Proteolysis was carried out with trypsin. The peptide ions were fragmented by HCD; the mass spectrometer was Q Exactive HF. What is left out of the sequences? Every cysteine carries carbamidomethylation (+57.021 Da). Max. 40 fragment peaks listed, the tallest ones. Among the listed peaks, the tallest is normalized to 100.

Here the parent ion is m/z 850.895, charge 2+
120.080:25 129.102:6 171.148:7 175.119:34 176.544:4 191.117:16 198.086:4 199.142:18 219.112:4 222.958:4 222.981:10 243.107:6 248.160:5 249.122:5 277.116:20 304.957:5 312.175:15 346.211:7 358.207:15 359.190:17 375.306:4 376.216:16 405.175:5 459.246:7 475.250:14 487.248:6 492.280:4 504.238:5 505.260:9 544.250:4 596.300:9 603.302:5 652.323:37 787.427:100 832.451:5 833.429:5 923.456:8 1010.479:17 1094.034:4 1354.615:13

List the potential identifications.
{"AFQNTESAQQHFHR": "near certain"}

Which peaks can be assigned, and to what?
F immonium at 120.080; y1 at 175.119; a2 at 191.117; b2 at 219.112; y2 at 312.175; y3 at 459.246; b5-H2O at 544.250; y4 at 596.300; y7 at 923.456; y8 at 1010.479; y11 at 1354.615

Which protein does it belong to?
E3 SUMO-protein ligase ZNF451 (Znf451, Q8C0P7), residues 795 to 808 (other genes whose proteins hold it: 1).